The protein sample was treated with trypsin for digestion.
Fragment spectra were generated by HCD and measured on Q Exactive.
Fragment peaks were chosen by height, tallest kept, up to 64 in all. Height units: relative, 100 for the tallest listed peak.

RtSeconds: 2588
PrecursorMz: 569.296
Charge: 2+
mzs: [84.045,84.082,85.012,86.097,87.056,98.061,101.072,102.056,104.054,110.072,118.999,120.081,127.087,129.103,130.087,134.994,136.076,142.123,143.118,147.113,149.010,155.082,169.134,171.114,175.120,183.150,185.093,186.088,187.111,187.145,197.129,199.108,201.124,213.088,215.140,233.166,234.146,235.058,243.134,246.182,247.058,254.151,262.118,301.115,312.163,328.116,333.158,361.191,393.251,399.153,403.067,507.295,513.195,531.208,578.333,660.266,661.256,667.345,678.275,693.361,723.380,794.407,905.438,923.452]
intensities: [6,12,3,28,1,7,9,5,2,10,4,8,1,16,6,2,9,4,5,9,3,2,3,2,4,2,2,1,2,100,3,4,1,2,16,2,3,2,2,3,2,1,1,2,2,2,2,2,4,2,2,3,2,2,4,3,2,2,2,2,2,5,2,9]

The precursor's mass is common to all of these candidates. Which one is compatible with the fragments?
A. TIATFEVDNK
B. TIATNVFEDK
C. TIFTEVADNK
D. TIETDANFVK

Answer: D
Matching b and y ions: 3 for A, 3 for B, 3 for C and 9 for D.

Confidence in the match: 0.99
Annotation:
y1 147.113
y2 246.182
y3 393.251
y4 507.295
y5 578.333
y6 693.361
y7 794.407
y8 923.452
b2 215.140
y1-H2O 129.103
y1-NH3 130.087
y8-H2O 905.438
b2-H2O 197.129
a2 187.145
int(AN) 186.088
int(IE) 243.134
int(NF) 262.118
int(DAN) 301.115
int(ANF) 333.158
int(NFV) 361.191
imm. E-H2O 84.045
imm. K-NH3 84.082
imm. L/I 86.097
imm. N 87.056
imm. E 102.056
imm. F 120.081